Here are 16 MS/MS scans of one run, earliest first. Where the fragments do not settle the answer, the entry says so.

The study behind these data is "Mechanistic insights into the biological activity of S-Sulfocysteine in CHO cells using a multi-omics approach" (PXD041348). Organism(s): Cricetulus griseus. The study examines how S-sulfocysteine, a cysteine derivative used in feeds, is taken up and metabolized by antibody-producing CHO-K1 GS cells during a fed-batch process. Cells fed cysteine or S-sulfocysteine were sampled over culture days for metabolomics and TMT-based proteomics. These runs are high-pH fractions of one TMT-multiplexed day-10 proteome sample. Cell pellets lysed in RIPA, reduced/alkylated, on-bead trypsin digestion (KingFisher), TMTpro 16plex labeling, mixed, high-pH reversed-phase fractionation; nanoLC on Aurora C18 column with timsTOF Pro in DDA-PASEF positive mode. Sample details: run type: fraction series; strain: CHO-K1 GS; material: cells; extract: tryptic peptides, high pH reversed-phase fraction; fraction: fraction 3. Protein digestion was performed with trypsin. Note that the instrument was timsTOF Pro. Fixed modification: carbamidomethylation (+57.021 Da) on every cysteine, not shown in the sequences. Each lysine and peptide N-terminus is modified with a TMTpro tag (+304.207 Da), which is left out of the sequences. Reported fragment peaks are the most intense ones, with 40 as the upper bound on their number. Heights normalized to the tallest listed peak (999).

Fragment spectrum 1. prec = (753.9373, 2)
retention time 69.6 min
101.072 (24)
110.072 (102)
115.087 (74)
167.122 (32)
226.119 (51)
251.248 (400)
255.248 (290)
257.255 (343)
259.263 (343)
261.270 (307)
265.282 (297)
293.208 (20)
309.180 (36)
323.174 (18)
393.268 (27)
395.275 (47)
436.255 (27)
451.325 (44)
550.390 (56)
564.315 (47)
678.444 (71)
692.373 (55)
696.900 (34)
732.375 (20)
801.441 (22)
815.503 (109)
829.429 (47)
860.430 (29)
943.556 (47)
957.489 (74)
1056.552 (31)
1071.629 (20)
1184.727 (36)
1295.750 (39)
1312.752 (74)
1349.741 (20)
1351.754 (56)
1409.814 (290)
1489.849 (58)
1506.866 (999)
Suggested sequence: MQQHQVK
How sure: 0.40
Runners-up: MQQHVQK, probability 0.25; other, probability 0.35
The peaks leave doubt about the order of one residue pair.
Fragment annotation for the leading candidate: [(101.072, "imm(Q)"), (110.072, "imm(H)"), (436.255, "b1"), (451.325, "y1"), (550.390, "y2"), (564.315, "b2"), (678.444, "y3"), (692.373, "b3"), (801.441, "a4"), (815.503, "y4"), (829.429, "b4"), (943.556, "y5"), (957.489, "b5"), (1056.552, "b6"), (1071.629, "y6"), (1506.866, "precursor")]

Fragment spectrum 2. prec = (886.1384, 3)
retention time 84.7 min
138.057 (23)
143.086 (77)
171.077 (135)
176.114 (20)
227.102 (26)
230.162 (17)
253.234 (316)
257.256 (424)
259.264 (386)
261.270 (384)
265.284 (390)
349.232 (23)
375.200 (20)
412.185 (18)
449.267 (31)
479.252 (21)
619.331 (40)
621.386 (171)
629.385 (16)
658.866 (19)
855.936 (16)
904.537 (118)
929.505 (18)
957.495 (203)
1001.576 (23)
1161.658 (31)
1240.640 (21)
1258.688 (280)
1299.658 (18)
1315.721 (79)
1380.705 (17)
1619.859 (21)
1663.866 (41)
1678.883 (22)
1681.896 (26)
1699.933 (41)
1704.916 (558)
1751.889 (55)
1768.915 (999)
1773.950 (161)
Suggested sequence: GSP(+15.99)GPP(+15.99)GAP(+15.99)GLTGPP(+15.99)GSP(+15.99)GLP(+15.99)GK
How sure: 0.35
Runners-up: other, probability 0.65
Fragment annotation: [(449.267, "b2"), (619.331, "b4"), (621.386, "y3"), (904.537, "y6"), (957.495, "b8"), (1161.658, "y9"), (1240.640, "b11"), (1258.688, "y10"), (1315.721, "y11"), (1380.705, "b13-H2O"), (1681.896, "y15-H2O"), (1699.933, "y15")]

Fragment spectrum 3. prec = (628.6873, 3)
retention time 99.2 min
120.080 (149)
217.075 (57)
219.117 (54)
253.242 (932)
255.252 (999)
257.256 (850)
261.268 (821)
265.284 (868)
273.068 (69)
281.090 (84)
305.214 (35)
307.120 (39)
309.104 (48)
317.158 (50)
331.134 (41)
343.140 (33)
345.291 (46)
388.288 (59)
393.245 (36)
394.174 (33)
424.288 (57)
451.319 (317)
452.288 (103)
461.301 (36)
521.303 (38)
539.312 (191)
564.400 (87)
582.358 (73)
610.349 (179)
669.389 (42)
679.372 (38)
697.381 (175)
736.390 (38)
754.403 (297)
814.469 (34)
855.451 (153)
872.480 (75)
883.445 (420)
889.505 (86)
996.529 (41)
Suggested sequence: no reliable match

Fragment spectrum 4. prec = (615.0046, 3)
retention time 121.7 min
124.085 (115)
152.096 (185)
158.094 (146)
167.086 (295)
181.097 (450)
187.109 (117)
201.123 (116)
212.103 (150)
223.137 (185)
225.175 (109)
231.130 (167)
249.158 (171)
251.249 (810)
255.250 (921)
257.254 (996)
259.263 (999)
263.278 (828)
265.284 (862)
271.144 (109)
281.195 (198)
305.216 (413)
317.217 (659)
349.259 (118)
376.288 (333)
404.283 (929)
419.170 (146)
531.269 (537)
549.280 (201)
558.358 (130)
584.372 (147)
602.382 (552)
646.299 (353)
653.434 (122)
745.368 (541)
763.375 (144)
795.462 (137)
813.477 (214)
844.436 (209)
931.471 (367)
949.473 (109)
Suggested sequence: no reliable match

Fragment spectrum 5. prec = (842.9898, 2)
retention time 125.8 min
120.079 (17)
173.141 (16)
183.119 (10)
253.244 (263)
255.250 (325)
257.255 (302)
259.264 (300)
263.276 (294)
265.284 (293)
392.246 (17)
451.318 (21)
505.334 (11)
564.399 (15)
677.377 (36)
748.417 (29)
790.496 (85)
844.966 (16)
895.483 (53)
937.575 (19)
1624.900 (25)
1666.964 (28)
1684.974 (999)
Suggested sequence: SLGDAFPELK
How sure: 0.90
Fragment annotation: [(120.079, "imm(F)"), (392.246, "b1"), (451.318, "y1"), (505.334, "b2"), (564.399, "y2"), (677.377, "b4"), (748.417, "b5"), (790.496, "y4"), (895.483, "b6"), (937.575, "y5"), (1684.974, "precursor")]

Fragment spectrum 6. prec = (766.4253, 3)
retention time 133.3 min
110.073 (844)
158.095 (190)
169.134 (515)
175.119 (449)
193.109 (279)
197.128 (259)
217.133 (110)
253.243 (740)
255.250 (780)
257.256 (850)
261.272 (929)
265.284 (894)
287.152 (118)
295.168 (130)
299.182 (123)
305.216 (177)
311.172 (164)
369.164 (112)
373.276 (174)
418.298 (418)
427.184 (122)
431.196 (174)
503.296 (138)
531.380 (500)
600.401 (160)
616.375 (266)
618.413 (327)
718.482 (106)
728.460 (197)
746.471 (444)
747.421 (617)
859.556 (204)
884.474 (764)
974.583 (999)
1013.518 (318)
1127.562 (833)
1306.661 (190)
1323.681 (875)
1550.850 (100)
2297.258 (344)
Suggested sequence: IISQLDPVNEHMLNTIR
How sure: 0.99
Fragment annotation: [(110.073, "imm(H)"), (158.095, "y1-NH3"), (169.134, "int(PV-CO)"), (175.119, "y1"), (197.128, "int(PV)"), (305.216, "cleaved tag"), (311.172, "int(PVN)"), (418.298, "b1"), (503.296, "y4"), (531.380, "b2"), (600.401, "b3-H2O"), (616.375, "y5"), (618.413, "b3"), (718.482, "a4"), (728.460, "b4-H2O"), (746.471, "b4"), (747.421, "y6"), (859.556, "b5"), (884.474, "y7"), (974.583, "b6"), (1013.518, "y8"), (1127.562, "y9"), (1306.661, "y11-NH3"), (1323.681, "y11"), (1550.850, "b11"), (2297.258, "precursor")]

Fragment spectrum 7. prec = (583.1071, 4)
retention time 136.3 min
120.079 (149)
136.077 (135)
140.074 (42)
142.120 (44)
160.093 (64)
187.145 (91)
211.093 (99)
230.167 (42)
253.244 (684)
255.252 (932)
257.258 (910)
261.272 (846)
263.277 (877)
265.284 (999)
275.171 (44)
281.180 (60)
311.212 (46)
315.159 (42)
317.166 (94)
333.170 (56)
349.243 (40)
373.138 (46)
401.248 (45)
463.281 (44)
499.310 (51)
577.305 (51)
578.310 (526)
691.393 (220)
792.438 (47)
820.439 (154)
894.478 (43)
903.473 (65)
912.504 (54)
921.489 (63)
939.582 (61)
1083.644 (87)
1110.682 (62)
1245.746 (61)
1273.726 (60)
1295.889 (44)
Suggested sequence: SADIETIGEILKK
How sure: 0.70
Runners-up: other, probability 0.30
Fragment annotation: [(463.281, "b2"), (578.310, "b3"), (691.393, "b4"), (792.438, "a5"), (820.439, "b5"), (903.473, "b6-H2O"), (921.489, "b6")]

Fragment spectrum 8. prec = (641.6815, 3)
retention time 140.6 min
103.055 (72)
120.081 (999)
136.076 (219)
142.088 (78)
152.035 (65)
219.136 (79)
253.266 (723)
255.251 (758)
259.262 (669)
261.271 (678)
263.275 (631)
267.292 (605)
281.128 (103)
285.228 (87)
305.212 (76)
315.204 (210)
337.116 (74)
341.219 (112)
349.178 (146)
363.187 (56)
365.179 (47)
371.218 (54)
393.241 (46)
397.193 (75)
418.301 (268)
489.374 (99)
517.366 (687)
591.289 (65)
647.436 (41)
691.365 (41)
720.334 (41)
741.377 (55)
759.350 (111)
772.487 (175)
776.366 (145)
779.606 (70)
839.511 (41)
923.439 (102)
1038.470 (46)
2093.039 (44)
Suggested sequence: LVPTGLDFGQEGFT(-18.01)R
How sure: 0.65
Runners-up: LVPTGLDFGQE(-18.01)GFTR, probability 0.20; other, probability 0.15
Positional isomers that this scan does not fully resolve.
Fragment annotation for the leading candidate: [(120.081, "imm(F)"), (305.212, "cleaved tag"), (418.301, "b1"), (489.374, "a2"), (517.366, "b2"), (591.289, "y5"), (759.350, "y7-NH3"), (772.487, "b5"), (776.366, "y7"), (923.439, "y8"), (1038.470, "y9")]

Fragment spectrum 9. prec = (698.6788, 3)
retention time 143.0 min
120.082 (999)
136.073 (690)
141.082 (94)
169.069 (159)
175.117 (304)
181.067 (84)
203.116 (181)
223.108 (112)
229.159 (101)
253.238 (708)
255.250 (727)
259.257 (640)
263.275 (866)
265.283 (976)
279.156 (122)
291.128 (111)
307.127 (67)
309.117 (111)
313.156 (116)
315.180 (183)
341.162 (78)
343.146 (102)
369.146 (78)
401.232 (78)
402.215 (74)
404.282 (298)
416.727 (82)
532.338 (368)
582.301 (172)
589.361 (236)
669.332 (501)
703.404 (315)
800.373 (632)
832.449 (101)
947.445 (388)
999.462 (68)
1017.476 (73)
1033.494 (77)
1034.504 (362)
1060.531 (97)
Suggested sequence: VQGNESDLFMSYFPR
How sure: 0.99
Fragment annotation: [(120.082, "imm(F)"), (136.073, "imm(Y)"), (175.117, "y1"), (402.215, "y3-NH3"), (404.282, "b1"), (532.338, "b2"), (582.301, "y4"), (589.361, "b3"), (669.332, "y5"), (703.404, "b4"), (800.373, "y6"), (832.449, "b5"), (947.445, "y7"), (1017.476, "b7-NH3"), (1034.504, "b7"), (1060.531, "y8")]

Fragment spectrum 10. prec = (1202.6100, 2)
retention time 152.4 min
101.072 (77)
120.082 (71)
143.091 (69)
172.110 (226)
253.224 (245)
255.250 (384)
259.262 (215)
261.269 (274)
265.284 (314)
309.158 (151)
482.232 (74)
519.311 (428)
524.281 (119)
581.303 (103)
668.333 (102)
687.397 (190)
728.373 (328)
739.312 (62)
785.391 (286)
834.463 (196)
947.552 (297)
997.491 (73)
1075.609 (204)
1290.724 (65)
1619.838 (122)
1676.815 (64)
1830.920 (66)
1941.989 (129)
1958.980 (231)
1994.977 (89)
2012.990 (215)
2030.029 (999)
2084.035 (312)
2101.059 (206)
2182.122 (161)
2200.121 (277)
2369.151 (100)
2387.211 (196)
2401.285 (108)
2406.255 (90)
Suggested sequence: DVPAFLQQSQNSGPGQAAVW
How sure: 0.99
Fragment annotation: [(101.072, "imm(Q)"), (120.082, "imm(F)"), (519.311, "b2"), (524.281, "int(PGQAAV)"), (687.397, "b4"), (728.373, "y7"), (785.391, "y8"), (834.463, "b5"), (947.552, "b6"), (1075.609, "b7"), (1619.838, "b12"), (1830.920, "b15"), (1941.989, "b16-NH3"), (1958.980, "b16"), (2012.990, "b17-NH3"), (2030.029, "b17"), (2084.035, "b18-NH3"), (2101.059, "b18"), (2182.122, "b19-H2O"), (2200.121, "b19")]

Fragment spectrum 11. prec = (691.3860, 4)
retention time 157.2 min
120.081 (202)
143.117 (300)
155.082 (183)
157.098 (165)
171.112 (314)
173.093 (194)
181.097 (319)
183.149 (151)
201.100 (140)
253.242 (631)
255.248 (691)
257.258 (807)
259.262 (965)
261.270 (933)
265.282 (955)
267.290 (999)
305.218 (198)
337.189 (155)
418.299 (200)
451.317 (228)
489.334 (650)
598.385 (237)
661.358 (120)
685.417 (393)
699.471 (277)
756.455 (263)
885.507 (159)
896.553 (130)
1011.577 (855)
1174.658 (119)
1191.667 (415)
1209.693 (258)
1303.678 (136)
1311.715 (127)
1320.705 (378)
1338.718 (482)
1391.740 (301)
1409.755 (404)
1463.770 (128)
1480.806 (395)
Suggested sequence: LAPIT(-18.01)NDPTEAAAVGAVEASFK
How sure: 0.70
Runners-up: LAPITND(-18.01)PTEAAAVGAVEASFK, probability 0.20
Positional isomers that this scan does not fully resolve.
Fragment annotation for the leading candidate: [(120.081, "imm(F)"), (143.117, "int(AV-CO)"), (157.098, "int(VG)"), (171.112, "int(AV)"), (418.299, "b1"), (451.317, "y1"), (489.334, "b2"), (598.385, "y2"), (685.417, "y3"), (699.471, "b4"), (756.455, "y4"), (885.507, "y5"), (896.553, "b6"), (1011.577, "b7"), (1191.667, "b9-H2O"), (1209.693, "b9"), (1320.705, "b10-H2O"), (1338.718, "b10"), (1391.740, "b11-H2O"), (1409.755, "b11"), (1463.770, "b12-NH3"), (1480.806, "b12")]

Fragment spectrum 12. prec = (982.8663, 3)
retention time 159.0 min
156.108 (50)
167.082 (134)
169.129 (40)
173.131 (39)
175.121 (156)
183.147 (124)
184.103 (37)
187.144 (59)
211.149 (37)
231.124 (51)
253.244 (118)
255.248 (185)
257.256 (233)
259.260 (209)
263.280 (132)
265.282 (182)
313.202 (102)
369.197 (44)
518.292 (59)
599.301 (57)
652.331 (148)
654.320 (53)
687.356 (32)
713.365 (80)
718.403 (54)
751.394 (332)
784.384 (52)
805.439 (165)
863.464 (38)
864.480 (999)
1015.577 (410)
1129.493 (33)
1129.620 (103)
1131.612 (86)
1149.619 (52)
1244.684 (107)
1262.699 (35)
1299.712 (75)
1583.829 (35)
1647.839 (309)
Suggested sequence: AM(+15.99)EVIPSTLAENAGLNPISTVTELR
How sure: 0.99
Fragment annotation: [(175.121, "y1"), (518.292, "y4"), (599.301, "int(PSTLAE)"), (652.331, "b3"), (718.403, "y6"), (751.394, "b4"), (805.439, "y7"), (864.480, "b5"), (1015.577, "y9"), (1129.620, "y10"), (1131.612, "b8-H2O"), (1149.619, "b8"), (1244.684, "b9-H2O"), (1262.699, "b9"), (1299.712, "y12"), (1647.839, "b13")]

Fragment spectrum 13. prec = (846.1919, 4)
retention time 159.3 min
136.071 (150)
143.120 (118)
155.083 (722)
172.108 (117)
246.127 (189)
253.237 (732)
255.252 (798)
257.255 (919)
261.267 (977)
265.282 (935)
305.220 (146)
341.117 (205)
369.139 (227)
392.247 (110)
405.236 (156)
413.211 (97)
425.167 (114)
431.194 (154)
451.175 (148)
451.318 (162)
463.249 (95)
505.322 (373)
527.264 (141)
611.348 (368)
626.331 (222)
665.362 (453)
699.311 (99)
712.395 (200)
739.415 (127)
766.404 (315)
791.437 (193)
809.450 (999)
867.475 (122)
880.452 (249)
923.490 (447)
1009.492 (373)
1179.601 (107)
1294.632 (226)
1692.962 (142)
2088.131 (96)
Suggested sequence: SLCTNELGDPGVCLVLQGLQNPTCK
How sure: 0.99
Fragment annotation: [(392.247, "b1"), (405.236, "y4++"), (413.211, "int(GLQN)"), (451.318, "y1"), (505.322, "b2"), (527.264, "int(PGVCL)"), (611.348, "y2"), (626.331, "int(PGVCLV)"), (665.362, "b3"), (712.395, "y3"), (766.404, "b4"), (791.437, "y4-H2O"), (809.450, "y4"), (880.452, "b5"), (923.490, "y5"), (1009.492, "b6"), (1179.601, "b8"), (1294.632, "b9"), (2088.131, "y16")]

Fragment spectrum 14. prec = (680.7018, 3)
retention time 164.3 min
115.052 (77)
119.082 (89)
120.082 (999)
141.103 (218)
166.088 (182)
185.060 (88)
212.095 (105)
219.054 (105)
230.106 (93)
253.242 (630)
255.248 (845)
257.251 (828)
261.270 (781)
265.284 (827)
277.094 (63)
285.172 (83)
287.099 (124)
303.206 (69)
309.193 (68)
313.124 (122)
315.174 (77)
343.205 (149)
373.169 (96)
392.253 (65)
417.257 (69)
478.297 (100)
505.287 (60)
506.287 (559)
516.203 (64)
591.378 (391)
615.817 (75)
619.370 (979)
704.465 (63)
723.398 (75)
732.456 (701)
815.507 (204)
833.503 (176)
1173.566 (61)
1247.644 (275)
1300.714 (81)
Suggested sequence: SNLLTQDNGVLTFSNL
How sure: 0.90
Fragment annotation: [(120.082, "imm(F)"), (287.099, "int(DNG)"), (478.297, "a2"), (506.287, "b2"), (591.378, "a3"), (619.370, "b3"), (704.465, "a4"), (732.456, "b4"), (833.503, "b5"), (1247.644, "b9")]

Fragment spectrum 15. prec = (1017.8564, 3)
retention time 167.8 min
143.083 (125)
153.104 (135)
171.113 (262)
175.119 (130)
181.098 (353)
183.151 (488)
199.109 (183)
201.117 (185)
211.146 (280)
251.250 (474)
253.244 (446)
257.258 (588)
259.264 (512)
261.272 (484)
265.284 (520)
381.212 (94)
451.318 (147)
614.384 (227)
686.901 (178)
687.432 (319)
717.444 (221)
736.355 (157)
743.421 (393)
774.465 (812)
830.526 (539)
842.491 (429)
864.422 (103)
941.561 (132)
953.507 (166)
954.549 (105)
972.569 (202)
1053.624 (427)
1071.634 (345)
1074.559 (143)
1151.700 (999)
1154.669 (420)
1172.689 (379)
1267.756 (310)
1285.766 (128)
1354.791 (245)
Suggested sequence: ALEVIPM(+15.99)ALSENSGMNPIQTMTEVR
How sure: 0.60
Runners-up: ALEVIPMALSENSGM(+15.99)NPIQTMTEVR, probability 0.25; other, probability 0.15
Positional isomers that this scan does not fully resolve.
Fragment annotation for the leading candidate: [(175.119, "y1"), (717.444, "b4"), (736.355, "y6"), (830.526, "b5"), (864.422, "y7"), (1074.559, "y9")]

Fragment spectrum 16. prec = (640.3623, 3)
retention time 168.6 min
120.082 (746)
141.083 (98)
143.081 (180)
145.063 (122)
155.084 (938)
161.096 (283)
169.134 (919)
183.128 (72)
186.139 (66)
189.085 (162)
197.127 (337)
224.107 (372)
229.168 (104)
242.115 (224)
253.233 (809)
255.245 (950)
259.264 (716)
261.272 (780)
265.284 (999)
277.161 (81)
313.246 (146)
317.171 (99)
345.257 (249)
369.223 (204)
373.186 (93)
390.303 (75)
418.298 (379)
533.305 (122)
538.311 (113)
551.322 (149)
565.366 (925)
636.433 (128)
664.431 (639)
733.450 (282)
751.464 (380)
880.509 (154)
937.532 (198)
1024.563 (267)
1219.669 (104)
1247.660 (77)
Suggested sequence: LFVSEGSPGSLPVLAAA
How sure: 0.90
Fragment annotation: [(120.082, "imm(F)"), (143.081, "y2-H2O"), (242.115, "int(GSP)"), (390.303, "a1"), (418.298, "b1"), (551.322, "int(PGSLPV)"), (565.366, "b2"), (664.431, "b3"), (733.450, "b4-H2O"), (751.464, "b4"), (880.509, "b5"), (937.532, "b6"), (1024.563, "b7"), (1247.660, "b10-H2O")]